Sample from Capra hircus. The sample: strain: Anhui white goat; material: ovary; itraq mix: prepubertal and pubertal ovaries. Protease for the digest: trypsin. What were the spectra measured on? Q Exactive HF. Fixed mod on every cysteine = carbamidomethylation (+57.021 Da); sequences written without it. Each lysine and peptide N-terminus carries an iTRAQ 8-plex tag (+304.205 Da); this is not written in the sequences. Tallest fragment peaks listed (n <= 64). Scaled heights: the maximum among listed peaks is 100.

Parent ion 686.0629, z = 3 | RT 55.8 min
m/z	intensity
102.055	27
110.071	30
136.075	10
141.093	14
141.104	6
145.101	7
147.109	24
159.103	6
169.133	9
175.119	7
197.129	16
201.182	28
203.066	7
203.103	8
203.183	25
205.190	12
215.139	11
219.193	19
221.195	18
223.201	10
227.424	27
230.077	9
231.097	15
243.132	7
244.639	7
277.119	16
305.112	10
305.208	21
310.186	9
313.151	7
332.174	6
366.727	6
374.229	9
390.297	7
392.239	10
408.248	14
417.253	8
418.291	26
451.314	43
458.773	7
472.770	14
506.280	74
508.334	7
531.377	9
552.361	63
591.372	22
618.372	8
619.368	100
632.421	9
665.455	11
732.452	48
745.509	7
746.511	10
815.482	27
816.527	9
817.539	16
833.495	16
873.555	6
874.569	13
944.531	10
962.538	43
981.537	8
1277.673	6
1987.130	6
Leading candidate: SNLLTELSDNLTK (confidence 0.99)
Chemical formula: C75[13C]14H154N22[15N]2O30; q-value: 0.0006; Stretches of unproven order: S8-D9
Fragment ions:
b3	619.368
b2	506.280
y2	552.361
b4	732.452
b6	962.538
y1	451.314
imm. E	102.055
b5-18	815.482
a3	591.372
whole tag	305.208
b5	833.495
int(TE)	231.097
y3	665.455
int(LT)	215.139
b1	392.239
b6-18	944.531
y6	981.537
int(TE-28)	203.103
int(SD)	203.066
int(EL)	243.132
b9	1277.673